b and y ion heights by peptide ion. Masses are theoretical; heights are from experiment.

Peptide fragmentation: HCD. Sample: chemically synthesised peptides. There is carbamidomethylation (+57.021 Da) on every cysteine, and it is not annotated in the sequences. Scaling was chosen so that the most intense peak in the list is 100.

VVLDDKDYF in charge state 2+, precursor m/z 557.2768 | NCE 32
199.144  100 b2
915.409  100 y7
802.325  54 y6
687.298  42 y5
166.086  35 y1
572.271  19 y4
1014.478  12 y8
785.404  11 b7
948.467  5 b8
329.150  4 y2
312.228  2 b3

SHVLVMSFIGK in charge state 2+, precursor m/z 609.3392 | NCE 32
225.098  100 b2
324.167  53 b3
894.512  38 y8
993.580  29 y9
204.134  21 y2
781.428  16 y7
437.251  14 b4
682.359  14 y6
317.218  10 y3
536.319  10 b5
551.319  9 y5
565.823  8 y10^2
147.113  7 y1
464.287  6 y4
667.360  5 b6
754.392  4 b7
901.460  4 b8
1014.544  2 b9
451.234  1 b8^2

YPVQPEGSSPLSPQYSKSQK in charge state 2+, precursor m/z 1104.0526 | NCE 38
261.123  100 b2
965.505  100 y8
488.250  71 b4
360.192  48 b3
362.203  43 y3
1052.537  40 y9
577.330  39 y5
1262.674  34 y11
740.394  30 y6
490.298  20 y4
1719.855  15 y16
860.431  13 y16^2
1493.759  9 y14
147.113  5 y1
631.841  5 y11^2
714.346  5 b6
1165.621  4 y10
1349.706  3 y12

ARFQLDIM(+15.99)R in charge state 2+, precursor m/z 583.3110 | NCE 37
731.383  100 b6
175.119  36 y1
844.468  15 b7
228.146  13 b2
435.238  10 y3
503.272  7 b4
616.357  7 b5
375.214  4 b3
663.349  4 y5
938.476  4 y7
366.195  2 b6^2
550.265  2 y4

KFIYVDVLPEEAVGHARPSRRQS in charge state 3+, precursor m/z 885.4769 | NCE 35
838.932  100 y15^2
945.009  63 y17^2
389.255  53 b3
276.171  42 b2
1133.588  42 y20^2
1002.522  39 y18^2
1052.056  37 y19^2
390.210  26 y3
552.318  24 b4
651.386  21 b5
725.885  21 y13^2
661.363  18 y12^2
730.395  18 y6
766.413  16 b6
895.474  16 y16^2
576.311  13 y10^2
1190.130  13 y21^2

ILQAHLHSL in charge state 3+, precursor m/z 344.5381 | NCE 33
356.193  100 y3
110.071  93 imm. H
219.134  49 y2
677.373  41 y6
132.102  30 y1
469.277  24 y4
606.336  20 y5
563.330  16 b5
339.190  15 y6^2
303.672  12 y5^2
805.432  9 y7
403.219  8 y7^2
459.761  5 y8^2
227.175  4 b2
450.756  3 b8^2

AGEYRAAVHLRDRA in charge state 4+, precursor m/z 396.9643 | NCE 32
505.271  100 y13^3
443.250  31 y11^3
486.264  14 y12^3
504.789  11 y9^2
469.270  6 y8^2
246.156  4 y2
499.267  4 b13^3
129.066  3 b2
433.751  3 y7^2
361.183  2 y3
384.217  2 y6^2
388.895  2 y10^3
648.310  2 b6
315.688  1 y5^2

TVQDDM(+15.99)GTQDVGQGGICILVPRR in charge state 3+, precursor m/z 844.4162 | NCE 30
1166.063  100 y21^2
1102.033  98 y20^2
913.489  94 y17^2
712.911  63 y13^2
663.377  60 y12^2
201.123  54 b2
1044.520  49 y19^2
987.006  48 y18^2
834.454  42 y15^2
770.425  40 y14^2
884.978  22 y16^2
570.837  21 y10^2
329.182  18 b3
264.174  16 y4^2
457.274  16 y7^2
428.273  14 y3
214.640  13 y3^2
320.716  12 y5^2
175.119  10 y1
634.866  7 y11^2
559.236  5 b5
377.258  4 y6^2
542.326  4 y9^2
444.209  3 b4
513.816  3 y8^2
527.341  3 y4

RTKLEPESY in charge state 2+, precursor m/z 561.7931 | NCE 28
628.378  100 b5
471.256  93 b8^2
427.740  81 b7^2
495.209  57 y4
269.113  40 y2
854.473  40 b7
182.081  18 y1
499.335  14 b4
363.219  11 b6^2
941.505  8 b8
386.251  4 b3
624.251  4 y5
725.430  3 b6
314.692  2 b5^2
398.156  2 y3
258.156  1 b2

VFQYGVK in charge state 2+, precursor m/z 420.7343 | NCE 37
466.266  100 y4
303.203  73 y3
147.113  72 y1
741.393  52 y6
594.325  26 y5
246.181  23 y2
247.144  10 b2
375.203  2 b3